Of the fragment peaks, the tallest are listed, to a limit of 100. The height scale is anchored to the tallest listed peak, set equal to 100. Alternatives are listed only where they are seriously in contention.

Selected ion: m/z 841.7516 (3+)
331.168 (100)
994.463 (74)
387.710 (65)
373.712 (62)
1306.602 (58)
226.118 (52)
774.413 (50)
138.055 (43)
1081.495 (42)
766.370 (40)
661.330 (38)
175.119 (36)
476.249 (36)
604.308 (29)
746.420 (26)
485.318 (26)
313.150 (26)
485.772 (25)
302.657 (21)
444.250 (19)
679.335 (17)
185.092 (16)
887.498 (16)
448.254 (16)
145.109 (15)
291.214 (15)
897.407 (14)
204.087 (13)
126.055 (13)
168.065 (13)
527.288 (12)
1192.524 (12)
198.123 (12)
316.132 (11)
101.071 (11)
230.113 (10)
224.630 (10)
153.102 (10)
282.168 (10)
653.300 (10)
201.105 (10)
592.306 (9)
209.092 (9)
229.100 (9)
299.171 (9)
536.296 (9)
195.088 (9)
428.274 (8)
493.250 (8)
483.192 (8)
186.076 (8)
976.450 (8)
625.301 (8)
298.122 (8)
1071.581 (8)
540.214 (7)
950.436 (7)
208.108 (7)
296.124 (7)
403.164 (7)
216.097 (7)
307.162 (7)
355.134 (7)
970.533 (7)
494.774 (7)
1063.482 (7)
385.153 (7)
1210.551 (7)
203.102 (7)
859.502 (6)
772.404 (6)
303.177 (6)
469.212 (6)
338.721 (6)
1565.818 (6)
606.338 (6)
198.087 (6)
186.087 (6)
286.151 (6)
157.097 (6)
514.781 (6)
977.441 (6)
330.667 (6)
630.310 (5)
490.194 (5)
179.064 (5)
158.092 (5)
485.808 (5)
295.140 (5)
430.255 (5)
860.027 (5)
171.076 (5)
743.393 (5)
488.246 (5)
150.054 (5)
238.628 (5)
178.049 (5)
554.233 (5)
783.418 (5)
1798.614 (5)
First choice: [+144.1021]-HGHQGLLTTQPQSPMSSSTTQR 99%
Molecular formula: C101[13C]3H171N34[15N]O36S
Precursor error: -3.5 ppm
Intensity explained: 71%
Cleavages seen: 16 of 21
Neutral mass: 2522.233 Da
Residues the ladder does not order: G2-H3, T9-Q10, P11-Q12, S18-T20
Assignments: immonium Q (101.071), intact tag (145.109), SP-CO internal (157.097), y1-NH3+ (158.092), y1+ (175.119), SP internal (185.092), QG internal (186.087), GH internal (195.088), QS-H2O internal (198.087), QP-CO internal (198.123), PM-CO internal (201.105), TT internal (203.102), QS internal (216.097), QP internal (226.118), PM internal (229.100), TQ internal (230.113), b3++ (238.628), b1+ (282.168), y2-NH3+ (286.151), PQS-H2O internal (295.140), SPM-H2O internal (298.122), QGL internal (299.171), b4++ (302.657), y2+ (303.177), PQS internal (313.150), SPM internal (316.132), b5++ (331.168), b6++ (387.710), SPMS internal (403.164), b7++ (444.250), a3+ (448.254), b3+ (476.249), b8-H2O++ (485.772), y4-NH3+ (488.246), PMSSS internal (490.194), b8++ (494.774), b9-H2O++ (536.296), y5+ (592.306), b4+ (604.308), b5+ (661.330), y6+ (679.335), a6+ (746.420), y7+ (766.370), b6+ (774.413), a7+ (859.502), b7+ (887.498), y8+ (897.407), b8-H2O+ (970.533), y9-H2O+ (976.450), y9-NH3+ (977.441), y9+ (994.463), y10-H2O+ (1063.482), b9-H2O+ (1071.581), y10+ (1081.495), y11-NH3+ (1192.524), y12+ (1306.602)

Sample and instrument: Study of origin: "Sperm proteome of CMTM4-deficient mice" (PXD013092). Organism of origin: Mus musculus. The sample: material: sperm; itraq mix: Cmtm4 knockout and wild type. Digestion protease: trypsin. Recorded on Q Exactive.